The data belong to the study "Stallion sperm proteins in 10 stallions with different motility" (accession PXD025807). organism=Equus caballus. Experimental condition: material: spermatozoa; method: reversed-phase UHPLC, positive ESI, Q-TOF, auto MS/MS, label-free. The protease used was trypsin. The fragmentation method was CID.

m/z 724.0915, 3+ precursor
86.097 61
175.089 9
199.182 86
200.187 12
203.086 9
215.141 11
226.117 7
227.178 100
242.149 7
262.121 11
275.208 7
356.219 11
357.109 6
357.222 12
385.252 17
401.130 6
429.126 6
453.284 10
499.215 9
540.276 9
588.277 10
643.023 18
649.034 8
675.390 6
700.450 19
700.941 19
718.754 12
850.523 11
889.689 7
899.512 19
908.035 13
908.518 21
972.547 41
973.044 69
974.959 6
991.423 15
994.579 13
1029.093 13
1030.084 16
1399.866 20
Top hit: ILEDNSVPQVKDIIFAIKK, high
Modifications: none; Calculated monoisotopic mass: 2169.2409 Da; Precursor mass error: +5.4 ppm; Intensity explained: 64%; Bonds covered: 6 of 18; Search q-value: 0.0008
Annotated peaks: 86.097 -> immonium L/I; 199.182 -> a2; 200.187 -> a2 isotope; 227.178 -> b2; 275.208 -> y2; 356.219 -> b3; 453.284 -> int PQVK; 700.450 -> y12++; 850.523 -> y15++; 899.512 -> y16-NH3++; 908.035 -> y16++; 972.547 -> y17++; 973.044 -> y17++ isotope; 1029.093 -> y18++; 1399.866 -> y12